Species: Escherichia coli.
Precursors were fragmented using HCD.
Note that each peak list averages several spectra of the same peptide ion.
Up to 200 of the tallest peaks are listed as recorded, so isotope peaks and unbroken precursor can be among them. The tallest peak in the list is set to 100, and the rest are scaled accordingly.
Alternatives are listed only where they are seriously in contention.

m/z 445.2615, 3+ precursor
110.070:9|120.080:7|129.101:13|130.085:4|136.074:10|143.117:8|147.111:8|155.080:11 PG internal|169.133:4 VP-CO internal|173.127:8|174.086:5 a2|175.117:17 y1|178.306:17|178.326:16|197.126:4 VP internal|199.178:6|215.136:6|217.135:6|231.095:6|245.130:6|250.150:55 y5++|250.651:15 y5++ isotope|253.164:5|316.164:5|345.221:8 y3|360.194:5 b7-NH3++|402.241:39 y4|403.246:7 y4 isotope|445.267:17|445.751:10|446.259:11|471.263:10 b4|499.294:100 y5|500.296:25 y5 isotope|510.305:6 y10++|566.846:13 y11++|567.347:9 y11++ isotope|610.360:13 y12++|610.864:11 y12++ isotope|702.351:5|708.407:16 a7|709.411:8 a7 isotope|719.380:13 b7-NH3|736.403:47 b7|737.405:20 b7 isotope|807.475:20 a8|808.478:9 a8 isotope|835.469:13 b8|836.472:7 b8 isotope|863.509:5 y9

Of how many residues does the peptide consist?
A total of 13 residues.

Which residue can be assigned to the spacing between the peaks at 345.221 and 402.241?
Taking the difference yields 57.020, in agreement with glycine (G), residue mass 57.021.

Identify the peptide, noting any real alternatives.
NSLRPPAVPGIGR [near certain, 99%]

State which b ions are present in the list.
b4, b7 and b8.

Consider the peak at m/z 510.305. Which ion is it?
The peak at m/z 510.305 comes from y10++, that is, the last 10 residues (RPPAVPGIGR), charge 2+.

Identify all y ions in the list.
y1, y3, y4, y5, y9, y10, y11 and y12.